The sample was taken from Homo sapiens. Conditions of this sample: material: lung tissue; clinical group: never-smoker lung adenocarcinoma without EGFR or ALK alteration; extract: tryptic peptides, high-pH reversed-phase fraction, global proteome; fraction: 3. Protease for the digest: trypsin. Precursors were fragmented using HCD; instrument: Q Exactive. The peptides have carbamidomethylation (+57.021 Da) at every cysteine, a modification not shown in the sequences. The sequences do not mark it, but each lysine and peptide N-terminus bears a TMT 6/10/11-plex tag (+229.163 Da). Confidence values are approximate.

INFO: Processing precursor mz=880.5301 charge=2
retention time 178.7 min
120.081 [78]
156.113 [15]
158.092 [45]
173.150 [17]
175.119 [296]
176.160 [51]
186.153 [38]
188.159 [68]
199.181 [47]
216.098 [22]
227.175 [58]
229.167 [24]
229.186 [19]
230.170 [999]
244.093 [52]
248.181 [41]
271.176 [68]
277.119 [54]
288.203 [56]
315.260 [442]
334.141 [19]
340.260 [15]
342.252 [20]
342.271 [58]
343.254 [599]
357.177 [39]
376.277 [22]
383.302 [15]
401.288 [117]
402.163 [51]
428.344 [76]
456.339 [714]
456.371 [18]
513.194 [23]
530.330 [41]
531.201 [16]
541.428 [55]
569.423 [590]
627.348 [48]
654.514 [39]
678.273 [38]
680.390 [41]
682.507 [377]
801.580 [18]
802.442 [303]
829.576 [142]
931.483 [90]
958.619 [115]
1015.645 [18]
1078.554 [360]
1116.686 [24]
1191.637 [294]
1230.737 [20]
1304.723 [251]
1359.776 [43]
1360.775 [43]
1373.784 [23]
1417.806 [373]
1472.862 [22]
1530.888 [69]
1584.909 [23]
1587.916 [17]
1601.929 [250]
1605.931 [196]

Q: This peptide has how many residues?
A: Its length is 13 residues.

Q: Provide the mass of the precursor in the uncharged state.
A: 1759.046 Da, calculated as (m/z − 1.00728) × 2.

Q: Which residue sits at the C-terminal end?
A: Arginine, written R.

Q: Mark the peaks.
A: 120.08: immonium F | 158.09: y(1)-17 | 175.12: y(1) | 199.18: int LL-28 | 216.10: int TN | 227.18: int LL | 230.17: tag ion | 244.09: int NE | 271.18: y(2)-17 | 277.12: int FE | 288.20: y(2) | 315.26: a(1) | 334.14: int FEG | 340.26: int LLI | 343.25: b(1) | 357.18: int NEI | 401.29: y(3) | 402.16: int EGTN | 428.34: a(2) | 456.34: b(2) | 530.33: y(4) | 541.43: a(3) | 569.42: b(3) | 627.35: y(5)-17 | 654.51: a(4) | 682.51: b(4) | 801.58: a(5) | 802.44: y(7) | 829.58: b(5) | 931.48: y(8) | 958.62: b(6) | 1015.65: b(7) | 1078.55: y(9) | 1116.69: b(8) | 1191.64: y(10) | 1230.74: b(9) | 1304.72: y(11) | 1359.78: b(10) | 1360.78: b(10)+i | 1417.81: y(12) | 1472.86: b(11)

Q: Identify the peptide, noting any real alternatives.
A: ILLIFEGTNEILR 0.99

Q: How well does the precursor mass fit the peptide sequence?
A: Error +0.6 ppm vs. calculated m/z 880.5296.

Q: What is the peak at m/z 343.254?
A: At m/z 343.254: b(1), corresponding to the first residue (I), charge 1+.

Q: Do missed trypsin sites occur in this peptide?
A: Count: 0.

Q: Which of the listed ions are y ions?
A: y1, y2, y3, y4, y7, y8, y9, y10, y11 and y12.